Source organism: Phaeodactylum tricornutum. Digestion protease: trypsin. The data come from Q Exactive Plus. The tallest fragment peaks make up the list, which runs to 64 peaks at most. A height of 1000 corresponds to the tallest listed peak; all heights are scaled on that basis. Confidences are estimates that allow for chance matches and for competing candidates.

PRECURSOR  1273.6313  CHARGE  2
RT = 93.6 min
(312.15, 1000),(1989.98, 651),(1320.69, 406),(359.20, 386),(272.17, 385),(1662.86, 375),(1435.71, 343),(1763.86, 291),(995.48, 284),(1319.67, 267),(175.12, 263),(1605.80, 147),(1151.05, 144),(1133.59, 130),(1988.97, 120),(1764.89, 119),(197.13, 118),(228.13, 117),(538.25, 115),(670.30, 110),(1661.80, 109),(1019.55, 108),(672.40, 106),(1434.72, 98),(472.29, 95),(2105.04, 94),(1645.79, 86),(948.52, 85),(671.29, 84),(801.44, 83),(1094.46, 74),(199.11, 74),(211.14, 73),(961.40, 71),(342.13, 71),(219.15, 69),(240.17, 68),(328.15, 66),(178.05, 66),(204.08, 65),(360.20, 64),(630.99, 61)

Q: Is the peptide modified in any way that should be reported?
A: None to report.

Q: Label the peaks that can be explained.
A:
* 175.12 = y1+ +R
* 272.17 = y2+ +P
* 359.20 = y3+ +S
* 472.29 = y4+ +L
* 672.40 = y6+ +SL
* 801.44 = y7+ +E
* 948.52 = y8+ +F
* 1019.55 = y9+ +A
* 1133.59 = y10+ +N
* 1319.67 = y11+ +W
* 1434.72 = y12+ +D
* 1661.80 = y15+ +GGL
* 1988.97 = y18+ +PET
* 219.15 = a2+
* 228.13 = internal-GGL
* 312.15 = internal-PVD
* 328.15 = internal-PET
* 342.13 = internal-DPE
* 538.25 = internal-PVDPE

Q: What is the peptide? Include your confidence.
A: FVPVDPETGGLDWNAFESLLSPR - very strong

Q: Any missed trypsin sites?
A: There are none.